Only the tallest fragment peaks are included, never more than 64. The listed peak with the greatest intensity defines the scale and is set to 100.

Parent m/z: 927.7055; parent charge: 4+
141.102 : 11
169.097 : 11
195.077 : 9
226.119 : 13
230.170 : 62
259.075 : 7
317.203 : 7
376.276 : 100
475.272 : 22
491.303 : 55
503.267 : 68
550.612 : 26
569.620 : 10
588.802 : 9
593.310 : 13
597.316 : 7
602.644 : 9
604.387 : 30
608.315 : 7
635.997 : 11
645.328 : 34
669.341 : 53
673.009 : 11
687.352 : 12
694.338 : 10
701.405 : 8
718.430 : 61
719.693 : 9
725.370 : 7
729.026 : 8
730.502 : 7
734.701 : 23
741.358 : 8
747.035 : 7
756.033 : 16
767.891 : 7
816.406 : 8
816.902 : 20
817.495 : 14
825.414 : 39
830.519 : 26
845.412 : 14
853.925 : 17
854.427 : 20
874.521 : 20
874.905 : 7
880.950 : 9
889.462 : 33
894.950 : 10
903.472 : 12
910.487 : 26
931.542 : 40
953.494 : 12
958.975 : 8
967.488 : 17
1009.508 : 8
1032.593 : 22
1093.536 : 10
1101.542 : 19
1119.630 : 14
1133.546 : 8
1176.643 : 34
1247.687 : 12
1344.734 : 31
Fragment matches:
376.276,y1 +K(+229.16)
491.303,y2 +D
604.387,y3 +L
718.430,y4 +N
817.495,y5 +V
874.521,y6 +G
931.542,y7 +G
1032.593,y8 +T
1119.630,y9 +S
1176.643,y10 +G
1247.687,y11 +A
1344.734,y12 +P
317.203,b1 +(+229.16)-S
503.267,b3 +GE
701.405,y4-NH3
669.341,b5-H3PO4
597.316,b9-H3PO4^2
825.414,b15-H3PO4^2
853.925,b16-H3PO4^2
967.488,b18-H3PO4^2
1133.546,b21-H3PO4^2
475.272,a3
141.102,int. PA-CO
169.097,int. PA
226.119,int. PAG
230.170,intact tag
854.427,b16-H3PO4^2 isotope
Top candidate: (+229.16)-SGEPS(+79.97)PRRDVAGGGDGVQM(+15.99)ANPAGSTGGVNLDK(+229.16)
Reliability: 0.99
Modifications: a TMT 6/10/11-plex tag on the N-terminus, phosphorylation on S5, oxidation on M19 and a TMT 6/10/11-plex tag on K33
Calculated monoisotopic mass: 3706.7776 Da
Share of listed intensity explained: 62%
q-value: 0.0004
Protein match: Syntaxin-121 (SYP121, Q9ZSD4)
Protein's organism: Arabidopsis thaliana
Order not fixed by the main ion series: G2-E3, P4-N21

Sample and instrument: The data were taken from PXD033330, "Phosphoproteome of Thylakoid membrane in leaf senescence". Sampled organism(s): Arabidopsis thaliana. Recorded for this sample: material: leaf thylakoid membrane; extract: phosphopeptides (Fe3+-NTA IMAC enrichment); fraction: 03. Digestion enzyme: trypsin. MS used: Q Exactive.